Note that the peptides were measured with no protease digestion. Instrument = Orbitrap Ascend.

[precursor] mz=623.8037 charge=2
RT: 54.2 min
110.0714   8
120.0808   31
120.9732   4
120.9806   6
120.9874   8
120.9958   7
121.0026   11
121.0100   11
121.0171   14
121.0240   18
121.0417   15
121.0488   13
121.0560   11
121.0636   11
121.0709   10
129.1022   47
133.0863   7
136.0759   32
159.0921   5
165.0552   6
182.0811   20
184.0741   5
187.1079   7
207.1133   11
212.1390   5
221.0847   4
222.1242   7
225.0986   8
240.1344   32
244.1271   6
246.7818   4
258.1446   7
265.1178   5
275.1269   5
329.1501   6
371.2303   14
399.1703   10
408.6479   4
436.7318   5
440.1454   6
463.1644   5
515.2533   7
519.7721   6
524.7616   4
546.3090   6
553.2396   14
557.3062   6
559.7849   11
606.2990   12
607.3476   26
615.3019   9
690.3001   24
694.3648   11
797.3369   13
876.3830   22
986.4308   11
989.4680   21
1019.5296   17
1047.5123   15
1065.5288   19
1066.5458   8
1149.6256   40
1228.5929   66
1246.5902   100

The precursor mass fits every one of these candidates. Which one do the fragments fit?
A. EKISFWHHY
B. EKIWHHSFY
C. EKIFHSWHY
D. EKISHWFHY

Selected: B, EKIWHHSFY. Matching the b and y ions to the spectrum gives 6 for A, 11 for B, 6 for C and 6 for D.

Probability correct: 99%
Annotation: 182.0811 -> y1, 329.1501 -> y2, 553.2396 -> y4, 690.3001 -> y5, 876.3830 -> y6, 989.4680 -> y7, 258.1446 -> b2, 371.2303 -> b3, 557.3062 -> b4, 694.3648 -> b5, 1065.5288 -> b8, 240.1344 -> b2-H2O, 1047.5123 -> b8-H2O, 524.7616 -> b8-NH3++, 615.3019 -> parent-NH3++, 110.0714 -> imm. H, 120.0808 -> imm. F, 136.0759 -> imm. Y, 159.0921 -> imm. W